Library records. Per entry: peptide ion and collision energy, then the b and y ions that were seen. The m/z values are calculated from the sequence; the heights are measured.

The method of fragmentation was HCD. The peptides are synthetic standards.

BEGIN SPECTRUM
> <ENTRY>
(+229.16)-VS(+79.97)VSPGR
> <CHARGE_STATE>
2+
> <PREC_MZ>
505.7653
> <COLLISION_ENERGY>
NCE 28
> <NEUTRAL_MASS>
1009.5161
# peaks
175.119(22) y1
232.140(3) y2
329.193(100) y3
329.239(20) b1
416.225(28) y4
496.237(19) b2
515.294(52) y5
595.305(4) b3
682.337(12) b4
END SPECTRUM

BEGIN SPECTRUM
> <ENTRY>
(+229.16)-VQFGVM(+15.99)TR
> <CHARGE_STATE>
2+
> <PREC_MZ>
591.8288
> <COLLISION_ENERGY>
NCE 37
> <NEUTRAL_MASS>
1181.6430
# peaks
175.119(86) y1
276.167(25) y2
329.239(79) b1
457.297(65) b2
579.292(8) y5
604.366(29) b3
661.387(91) b4
726.360(6) y6
760.456(100) b5
854.419(19) y7
907.491(10) b6
1008.539(5) b7
END SPECTRUM

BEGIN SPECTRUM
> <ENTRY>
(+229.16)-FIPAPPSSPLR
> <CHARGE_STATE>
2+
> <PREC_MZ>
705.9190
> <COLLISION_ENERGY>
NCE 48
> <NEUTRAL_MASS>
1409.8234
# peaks
175.119(23) y1
280.164(1) y5^2
377.239(100) b1
385.256(11) y3
472.288(5) y4
490.323(35) b2
559.320(2) y5
587.375(3) b3
656.373(8) y6
658.413(21) b4
753.425(15) y7
824.462(2) y8
921.515(25) y9
1034.599(3) y10
END SPECTRUM

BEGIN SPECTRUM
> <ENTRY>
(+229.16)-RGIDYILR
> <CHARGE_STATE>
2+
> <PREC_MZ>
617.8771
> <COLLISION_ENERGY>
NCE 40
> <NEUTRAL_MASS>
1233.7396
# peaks
175.119(100) y1
288.203(9) y2
336.206(77) b4^2
386.271(14) b1
401.287(3) y3
417.737(25) b5^2
443.293(3) b2
474.279(15) b6^2
530.821(9) b7^2
556.377(6) b3
564.350(73) y4
671.404(67) b4
679.377(5) y5
792.461(5) y6
834.467(25) b5
849.483(25) y7
947.551(13) b6
END SPECTRUM

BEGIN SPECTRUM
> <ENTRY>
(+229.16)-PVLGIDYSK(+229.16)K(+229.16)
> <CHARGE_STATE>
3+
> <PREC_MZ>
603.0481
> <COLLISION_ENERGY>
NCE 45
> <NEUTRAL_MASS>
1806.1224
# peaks
327.223(10) b1
367.270(2) y2^2
376.276(76) y1
410.786(7) y3^2
426.291(100) b2
492.318(41) y4^2
539.375(42) b3
549.832(8) y5^2
596.397(55) b4
606.374(4) y6^2
634.884(12) y7^2
691.426(14) y8^2
709.481(15) b5
716.434(2) b9^2
733.534(12) y2
740.961(3) y9^2
820.566(17) y3
824.508(59) b6
983.629(26) y4
987.571(8) b7
1074.603(6) b8
1098.656(19) y5
1211.740(4) y6
1268.761(20) y7
1381.846(8) y8
1480.914(4) y9
END SPECTRUM

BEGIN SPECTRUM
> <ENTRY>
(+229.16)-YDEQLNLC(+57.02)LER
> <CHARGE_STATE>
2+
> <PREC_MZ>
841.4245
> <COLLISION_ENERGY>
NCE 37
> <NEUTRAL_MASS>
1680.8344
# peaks
175.119(100) y1
304.162(10) y2
393.234(29) b1
417.246(14) y3
508.260(86) b2
577.276(15) y4
637.303(45) b3
690.360(15) y5
765.362(93) b4
804.403(21) y6
878.446(45) b5
917.487(19) y7
992.489(74) b6
1045.546(31) y8
1105.573(25) b7
1174.589(81) y9
1265.603(14) b8
1289.615(36) y10
1378.687(4) b9
END SPECTRUM